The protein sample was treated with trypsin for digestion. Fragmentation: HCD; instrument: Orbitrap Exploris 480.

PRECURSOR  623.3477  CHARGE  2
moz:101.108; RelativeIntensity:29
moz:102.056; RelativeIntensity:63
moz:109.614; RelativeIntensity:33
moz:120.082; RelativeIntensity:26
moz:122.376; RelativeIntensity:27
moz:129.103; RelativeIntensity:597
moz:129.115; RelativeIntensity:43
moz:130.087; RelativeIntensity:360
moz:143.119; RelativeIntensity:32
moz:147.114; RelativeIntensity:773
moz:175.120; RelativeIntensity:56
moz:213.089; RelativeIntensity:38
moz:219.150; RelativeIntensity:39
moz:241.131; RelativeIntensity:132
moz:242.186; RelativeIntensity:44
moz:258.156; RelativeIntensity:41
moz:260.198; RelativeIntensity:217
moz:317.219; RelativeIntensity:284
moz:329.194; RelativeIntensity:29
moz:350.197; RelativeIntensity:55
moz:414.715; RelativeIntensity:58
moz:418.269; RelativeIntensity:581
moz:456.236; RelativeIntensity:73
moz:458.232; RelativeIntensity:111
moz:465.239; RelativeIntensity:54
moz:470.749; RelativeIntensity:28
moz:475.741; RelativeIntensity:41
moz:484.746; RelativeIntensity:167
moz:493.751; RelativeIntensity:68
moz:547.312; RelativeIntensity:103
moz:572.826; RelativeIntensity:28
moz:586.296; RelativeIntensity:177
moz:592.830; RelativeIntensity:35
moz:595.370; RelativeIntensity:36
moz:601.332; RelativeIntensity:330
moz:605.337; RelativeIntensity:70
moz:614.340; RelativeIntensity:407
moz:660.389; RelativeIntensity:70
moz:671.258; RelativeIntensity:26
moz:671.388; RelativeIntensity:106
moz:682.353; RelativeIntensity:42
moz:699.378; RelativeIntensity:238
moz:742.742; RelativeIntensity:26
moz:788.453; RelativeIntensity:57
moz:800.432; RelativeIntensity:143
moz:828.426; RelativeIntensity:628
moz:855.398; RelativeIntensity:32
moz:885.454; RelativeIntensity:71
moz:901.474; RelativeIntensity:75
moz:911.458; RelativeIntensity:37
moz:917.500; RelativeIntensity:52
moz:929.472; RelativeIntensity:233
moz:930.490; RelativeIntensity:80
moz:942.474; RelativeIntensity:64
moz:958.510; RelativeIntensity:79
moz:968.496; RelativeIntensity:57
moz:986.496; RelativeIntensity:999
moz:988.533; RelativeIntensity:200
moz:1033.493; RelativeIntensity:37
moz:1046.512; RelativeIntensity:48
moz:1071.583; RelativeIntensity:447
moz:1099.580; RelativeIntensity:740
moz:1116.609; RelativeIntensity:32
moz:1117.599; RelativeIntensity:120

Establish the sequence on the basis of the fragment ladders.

Precursor m/z = 623.3477, charge = 2+, neutral mass = 1244.681 Da.

y series | from C-terminus | start H2O + H+ (19.018):
y1 147.114: +128.096 = K
y2 260.198: +113.084 = L/I
y3 317.219: +57.021 = G
y4 418.269: +101.050 = T
y5 547.312: +129.043 = E
y6 660.389: +113.077 = L/I
y7 788.453: +128.064 = Q
y8 917.500: +129.047 = E
y9 988.533: +71.033 = A
Remaining mass between the last y ion and MH+: 257.16 = a gap consistent with E + K, or R + T

Beginning at a proton (1.007), read the b ions from the N-terminus:
b2 258.156: +257.149 = a gap consistent with E + K, or R + T
b3 329.194: +71.038 = A
b4 458.232: +129.038 = E
b5 586.296: +128.064 = Q
b6 699.378: +113.082 = L/I
b7 828.426: +129.048 = E
b8 929.472: +101.046 = T
b9 986.496: +57.024 = G
b10 1099.580: +113.084 = L/I
MH+ less water exceeds the last b ion by 128.10, corresponding to K

That gives {257.149}AEQLETGLK; these steps do not settle the rest. I and L are not distinguished.

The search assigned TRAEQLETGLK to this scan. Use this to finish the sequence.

257.149 = TR (calculated 257.149)
Calculated mass 1244.672 Da; observed 1244.681 Da.

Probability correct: 99%
Assigned peaks: b9 = 986.496; y1 = 147.114; b10 = 1099.580; b7 = 828.426; y1-H2O = 129.103; y4 = 418.269; a10 = 1071.583; prec-H2O^2 = 614.340; y1-NH3 = 130.087; y3 = 317.219; b6 = 699.378; b8 = 929.472; y2 = 260.198; y9 = 988.533; b5 = 586.296; b9-H2O^2 = 484.746; a7 = 800.432; b2-NH3 = 241.131; b4 = 458.232; a6 = 671.388; y5 = 547.312; a8 = 901.474; b8-H2O^2 = 456.236; y6 = 660.389; b9^2 = 493.751; imm E = 102.056; b7^2 = 414.715; b9-H2O = 968.496; y7 = 788.453; b6^2 = 350.197; b8^2 = 465.239; y8 = 917.500; y2-H2O = 242.186; imm R = 129.115; b6-NH3 = 682.353; b2 = 258.156; b8-H2O = 911.458; b3 = 329.194; imm K = 101.108; y10^2 = 572.826